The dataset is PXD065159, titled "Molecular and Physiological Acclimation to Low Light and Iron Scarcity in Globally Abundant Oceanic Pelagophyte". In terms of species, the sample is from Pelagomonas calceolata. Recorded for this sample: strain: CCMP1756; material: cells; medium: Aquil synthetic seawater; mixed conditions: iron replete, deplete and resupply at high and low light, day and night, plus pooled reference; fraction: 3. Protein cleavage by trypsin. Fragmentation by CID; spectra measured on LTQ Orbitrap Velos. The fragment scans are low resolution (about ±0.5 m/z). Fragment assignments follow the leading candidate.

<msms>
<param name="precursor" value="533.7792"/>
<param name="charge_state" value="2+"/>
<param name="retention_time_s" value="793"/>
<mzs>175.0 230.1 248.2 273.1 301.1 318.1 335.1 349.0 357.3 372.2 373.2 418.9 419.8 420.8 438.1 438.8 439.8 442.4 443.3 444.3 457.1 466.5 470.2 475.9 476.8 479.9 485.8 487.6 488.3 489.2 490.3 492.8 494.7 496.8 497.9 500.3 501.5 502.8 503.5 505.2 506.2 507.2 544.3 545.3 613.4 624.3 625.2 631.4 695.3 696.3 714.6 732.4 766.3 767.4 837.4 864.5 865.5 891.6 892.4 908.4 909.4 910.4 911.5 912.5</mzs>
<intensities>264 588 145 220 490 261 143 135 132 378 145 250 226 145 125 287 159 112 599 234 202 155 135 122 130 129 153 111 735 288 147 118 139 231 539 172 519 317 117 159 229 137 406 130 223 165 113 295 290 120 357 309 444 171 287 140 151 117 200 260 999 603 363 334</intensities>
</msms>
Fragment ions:
y1 +R 175.0
y2 +C(cam) 335.1
y5 +TST 624.3
y6 +A 695.3
y7 +A 766.3
b1 +(tmt)-A 301.1
b2 +A 372.2
b3 +A 443.3
b4 +T 544.3
b5 +S 631.4
b6 +T 732.4
b7 +C(cam) 892.4
y2-NH3 318.1
y4-H2O 505.2
y4-NH3 506.2
b5-H2O 613.4
a1 273.1
b3+i 444.3
b4+i 545.3
y6+i 696.3
y7+i 767.4
Peptide candidates:
- (tmt)-AAATSTC(cam)R, secure, 99%
Calculated monoisotopic mass: 1065.5440 Da
Mass error: -0.1 ppm
From protein: Uncharacterized protein (PCAL00307_LOCUS14645, A0A7S3ZZJ5)
Residues: 205-212
Organism: Pelagomonas calceolata
Observed mass: 1065.544 Da
Stretches of unproven order: none